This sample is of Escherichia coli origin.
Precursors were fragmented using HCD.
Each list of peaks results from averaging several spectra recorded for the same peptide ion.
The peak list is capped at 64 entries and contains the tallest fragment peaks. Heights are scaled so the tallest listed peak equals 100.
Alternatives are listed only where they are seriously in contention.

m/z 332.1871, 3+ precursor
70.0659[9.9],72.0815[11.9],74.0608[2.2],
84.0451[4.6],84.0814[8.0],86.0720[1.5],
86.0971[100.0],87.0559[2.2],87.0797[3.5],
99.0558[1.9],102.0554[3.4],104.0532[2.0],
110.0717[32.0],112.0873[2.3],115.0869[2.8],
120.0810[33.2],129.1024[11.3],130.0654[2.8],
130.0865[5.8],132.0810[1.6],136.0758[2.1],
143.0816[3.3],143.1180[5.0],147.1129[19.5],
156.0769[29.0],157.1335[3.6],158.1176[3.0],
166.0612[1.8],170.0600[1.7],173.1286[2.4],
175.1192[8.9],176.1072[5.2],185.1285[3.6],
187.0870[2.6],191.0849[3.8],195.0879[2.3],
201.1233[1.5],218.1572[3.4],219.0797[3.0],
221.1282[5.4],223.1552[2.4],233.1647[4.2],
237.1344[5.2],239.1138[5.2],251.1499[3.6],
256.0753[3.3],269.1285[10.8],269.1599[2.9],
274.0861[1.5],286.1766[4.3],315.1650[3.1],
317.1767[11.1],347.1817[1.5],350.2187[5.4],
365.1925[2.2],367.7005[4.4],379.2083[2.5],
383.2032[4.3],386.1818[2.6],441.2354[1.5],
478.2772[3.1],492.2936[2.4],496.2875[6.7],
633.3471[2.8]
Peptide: LFTHINLH
Confidence: 99%
Modifications: none
Calculated mass: 993.5396 Da
Share of listed intensity explained: 56%
Backbone bonds with an ion: 7 of 7
From protein: Protein YhfA (yhfA, P0ADX1)
Residues: 81-88
Stretches of unproven order: none
Matched peaks:
70.0659[9.9] [none],72.0815[11.9] [none],74.0608[2.2] [immonium T],
84.0451[4.6] [none],84.0814[8.0] [none],86.0720[1.5] [none],
86.0971[100.0] [immonium L/I],87.0559[2.2] [immonium N],87.0797[3.5] [none],
99.0558[1.9] [none],102.0554[3.4] [none],104.0532[2.0] [none],
110.0717[32.0] [immonium H],112.0873[2.3] [none],115.0869[2.8] [none],
120.0810[33.2] [immonium F],129.1024[11.3] [none],130.0654[2.8] [none],
130.0865[5.8] [none],132.0810[1.6] [none],136.0758[2.1] [none],
143.0816[3.3] [none],143.1180[5.0] [none],147.1129[19.5] [none],
156.0769[29.0] [y1],157.1335[3.6] [none],158.1176[3.0] [none],
166.0612[1.8] [none],170.0600[1.7] [none],173.1286[2.4] [none],
175.1192[8.9] [none],176.1072[5.2] [none],185.1285[3.6] [none],
187.0870[2.6] [none],191.0849[3.8] [none],195.0879[2.3] [none],
201.1233[1.5] [none],218.1572[3.4] [none],219.0797[3.0] [none],
221.1282[5.4] [none],223.1552[2.4] [none],233.1647[4.2] [a2],
237.1344[5.2] [none],239.1138[5.2] [internal-TH],251.1499[3.6] [y2-H2O],
256.0753[3.3] [none],269.1285[10.8] [none],269.1599[2.9] [y2],
274.0861[1.5] [none],286.1766[4.3] [none],315.1650[3.1] [none],
317.1767[11.1] [y5^2+],347.1817[1.5] [none],350.2187[5.4] [none],
365.1925[2.2] [y3-H2O],367.7005[4.4] [y6^2+],379.2083[2.5] [none],
383.2032[4.3] [y3],386.1818[2.6] [internal-FTH],441.2354[1.5] [y7^2+],
478.2772[3.1] [y4-H2O],492.2936[2.4] [none],496.2875[6.7] [y4],
633.3471[2.8] [y5]